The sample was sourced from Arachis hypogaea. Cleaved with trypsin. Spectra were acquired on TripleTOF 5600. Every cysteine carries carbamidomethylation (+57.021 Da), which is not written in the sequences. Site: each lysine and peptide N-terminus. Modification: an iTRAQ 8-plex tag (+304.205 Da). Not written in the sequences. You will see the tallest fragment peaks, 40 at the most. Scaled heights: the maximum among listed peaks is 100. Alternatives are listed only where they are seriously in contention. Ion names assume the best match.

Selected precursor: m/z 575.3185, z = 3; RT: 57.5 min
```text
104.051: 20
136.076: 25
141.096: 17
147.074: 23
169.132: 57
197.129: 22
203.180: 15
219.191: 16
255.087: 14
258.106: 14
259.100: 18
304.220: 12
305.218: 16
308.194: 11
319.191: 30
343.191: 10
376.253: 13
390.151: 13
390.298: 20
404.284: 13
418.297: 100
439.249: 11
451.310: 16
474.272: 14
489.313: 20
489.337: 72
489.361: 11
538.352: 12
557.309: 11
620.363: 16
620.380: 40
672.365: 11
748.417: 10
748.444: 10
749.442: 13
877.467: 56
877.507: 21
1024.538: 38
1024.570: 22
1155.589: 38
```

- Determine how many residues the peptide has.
  Number of residues: 13.

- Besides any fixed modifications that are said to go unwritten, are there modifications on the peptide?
  No, nothing to report.

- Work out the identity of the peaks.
  104.05 → imm(M)
147.07 → y(2)
169.13 → PV-CO internal
197.13 → PV internal
258.11 → QE internal
343.19 → y(4)
390.30 → a(1)
418.30 → b(1)
489.34 → b(2)
620.38 → b(3)
748.44 → b(4)
877.47 → b(5)
1024.54 → b(6)
1155.59 → b(7)

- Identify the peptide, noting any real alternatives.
  LAMQEFMILPVGA
Probability correct: 99%
Lower-ranked matches: none

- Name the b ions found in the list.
  b1, b2, b3, b4, b5, b6 and b7.

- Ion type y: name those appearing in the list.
  y2 and y4.

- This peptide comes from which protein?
  phosphopyruvate hydratase (Ahy_B10g105156, A0A444X7E6), residues 221 to 233; the same sequence is also encoded elsewhere (other genes: 5).

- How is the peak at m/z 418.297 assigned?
  The peak at m/z 418.297 is the ion b(1), which here means the first residue (L), charge 1+.